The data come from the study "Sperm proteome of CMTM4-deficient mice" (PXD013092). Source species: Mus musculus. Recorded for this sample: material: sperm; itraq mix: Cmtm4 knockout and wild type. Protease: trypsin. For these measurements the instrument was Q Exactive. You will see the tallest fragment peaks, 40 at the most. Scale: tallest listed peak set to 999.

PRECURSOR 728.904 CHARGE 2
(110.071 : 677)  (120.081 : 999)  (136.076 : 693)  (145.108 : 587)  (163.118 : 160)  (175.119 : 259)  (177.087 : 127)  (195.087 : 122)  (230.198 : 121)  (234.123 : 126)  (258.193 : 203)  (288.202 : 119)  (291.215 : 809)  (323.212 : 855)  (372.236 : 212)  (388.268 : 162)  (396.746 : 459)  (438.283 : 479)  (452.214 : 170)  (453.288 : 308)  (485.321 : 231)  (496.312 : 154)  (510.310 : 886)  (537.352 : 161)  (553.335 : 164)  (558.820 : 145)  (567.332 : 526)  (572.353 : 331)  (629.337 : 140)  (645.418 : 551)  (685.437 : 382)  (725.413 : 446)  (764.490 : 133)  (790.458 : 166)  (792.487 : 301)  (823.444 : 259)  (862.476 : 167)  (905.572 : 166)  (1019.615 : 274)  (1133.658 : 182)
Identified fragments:
y(2) +SA 177.087
b(1) +[iTRAQ4plex]-L 258.193
b(3) +K[iTRAQ4plex]D 645.418
b(4) +F 792.487
b(5) +L 905.572
b(5)^2 453.288
b(6) +N 1019.615
b(6)^2 510.310
b(7) +N 1133.658
b(7)^2 567.332
b(7)-NH3^2 558.820
a(1) 230.198
a(4) 764.490
immonium F 120.081
intact tag 145.108
Rank 1: [iTRAQ4plex]-LK[iTRAQ4plex]DFLNNFSA
Probability: 0.99
Could also be: none close
Explained intensity: 41%; Cleavages seen: 7 of 9; Source protein: Lysophospholipase D GDPD1 (Gdpd1, Q9CRY7); Position in protein: 305-314; Protein's organism: Mus musculus; Precursor neutral mass: 1455.793 Da; Stretches of unproven order: K2-D3, S9-A10